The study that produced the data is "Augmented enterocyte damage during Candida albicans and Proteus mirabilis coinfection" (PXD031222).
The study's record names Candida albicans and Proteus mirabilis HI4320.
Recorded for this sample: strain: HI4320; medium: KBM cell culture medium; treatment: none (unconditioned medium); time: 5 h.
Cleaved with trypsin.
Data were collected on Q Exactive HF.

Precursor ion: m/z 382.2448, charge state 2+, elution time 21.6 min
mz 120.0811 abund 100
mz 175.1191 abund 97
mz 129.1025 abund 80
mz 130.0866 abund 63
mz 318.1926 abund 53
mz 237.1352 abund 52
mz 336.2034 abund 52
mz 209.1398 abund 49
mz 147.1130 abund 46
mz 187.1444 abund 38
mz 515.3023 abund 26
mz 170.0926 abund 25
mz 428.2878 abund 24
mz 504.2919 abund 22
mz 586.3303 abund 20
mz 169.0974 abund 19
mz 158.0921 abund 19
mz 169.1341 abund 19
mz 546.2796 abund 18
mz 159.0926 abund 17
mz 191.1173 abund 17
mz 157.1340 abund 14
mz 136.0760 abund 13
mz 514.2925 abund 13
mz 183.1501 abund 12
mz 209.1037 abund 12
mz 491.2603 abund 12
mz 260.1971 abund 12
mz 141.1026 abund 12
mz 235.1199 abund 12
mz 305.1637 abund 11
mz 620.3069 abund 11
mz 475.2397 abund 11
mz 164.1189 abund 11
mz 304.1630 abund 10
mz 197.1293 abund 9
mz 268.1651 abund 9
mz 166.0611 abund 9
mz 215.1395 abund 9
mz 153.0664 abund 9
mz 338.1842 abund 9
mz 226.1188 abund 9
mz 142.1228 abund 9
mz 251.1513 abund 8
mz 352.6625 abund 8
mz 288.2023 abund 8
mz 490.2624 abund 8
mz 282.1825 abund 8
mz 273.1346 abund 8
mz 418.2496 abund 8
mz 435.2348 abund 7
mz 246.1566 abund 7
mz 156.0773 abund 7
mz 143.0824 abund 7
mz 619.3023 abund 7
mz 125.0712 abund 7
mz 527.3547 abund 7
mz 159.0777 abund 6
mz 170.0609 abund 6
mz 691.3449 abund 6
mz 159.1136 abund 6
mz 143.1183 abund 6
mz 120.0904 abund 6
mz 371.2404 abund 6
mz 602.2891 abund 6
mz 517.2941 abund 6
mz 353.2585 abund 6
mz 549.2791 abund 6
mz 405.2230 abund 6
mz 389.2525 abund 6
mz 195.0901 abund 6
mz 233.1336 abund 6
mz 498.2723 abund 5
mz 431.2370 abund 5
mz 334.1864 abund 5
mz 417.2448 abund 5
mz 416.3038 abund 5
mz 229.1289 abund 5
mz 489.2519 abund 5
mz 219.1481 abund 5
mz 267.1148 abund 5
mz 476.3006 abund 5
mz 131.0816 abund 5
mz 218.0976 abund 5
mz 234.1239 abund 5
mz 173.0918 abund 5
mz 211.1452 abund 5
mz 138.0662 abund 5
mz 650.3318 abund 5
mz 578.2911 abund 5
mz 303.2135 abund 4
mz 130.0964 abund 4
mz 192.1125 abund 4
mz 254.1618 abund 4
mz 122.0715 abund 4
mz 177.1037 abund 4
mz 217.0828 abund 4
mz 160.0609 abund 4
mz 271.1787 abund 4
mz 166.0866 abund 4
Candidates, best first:
#1 HVVPAIK | 80%
Labelled peaks:
129.1025 y1-H2O
130.0866 y1-NH3
147.1130 y1
209.1398 a2
237.1352 b2
260.1971 y2
268.1651 internal-VPA
282.1825 internal-PAI
318.1926 b3-H2O
336.2034 b3
428.2878 y4
476.3006 a5
504.2919 b5
527.3547 y5